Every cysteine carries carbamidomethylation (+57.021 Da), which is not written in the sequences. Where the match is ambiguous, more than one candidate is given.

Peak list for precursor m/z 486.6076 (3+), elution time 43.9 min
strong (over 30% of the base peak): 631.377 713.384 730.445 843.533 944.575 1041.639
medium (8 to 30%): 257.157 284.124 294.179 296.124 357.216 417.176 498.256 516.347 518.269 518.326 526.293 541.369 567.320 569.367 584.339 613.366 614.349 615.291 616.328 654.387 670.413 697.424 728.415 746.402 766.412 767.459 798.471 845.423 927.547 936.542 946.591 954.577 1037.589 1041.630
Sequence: MVADPTLVDKLQK - 0.99
PTMs: none
Calculated mass: 1456.7960 Da
Precursor mass error: +3.4 ppm
Fragment ions: ADP internal 284.124; y(6)-NH3^2 357.216; b(4) 417.176; y(4) 516.347; y(5)-H2O 613.366; y(11)^2 614.349; y(5) 631.377; y(6) 730.445; y(7) 843.533; y(8)-NH3 927.547; y(8) 944.575; y(9) 1041.630

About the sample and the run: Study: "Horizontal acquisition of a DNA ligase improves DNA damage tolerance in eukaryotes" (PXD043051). Organism: Adineta vaga. The digestion used trypsin. Instrument of acquisition: timsTOF Pro.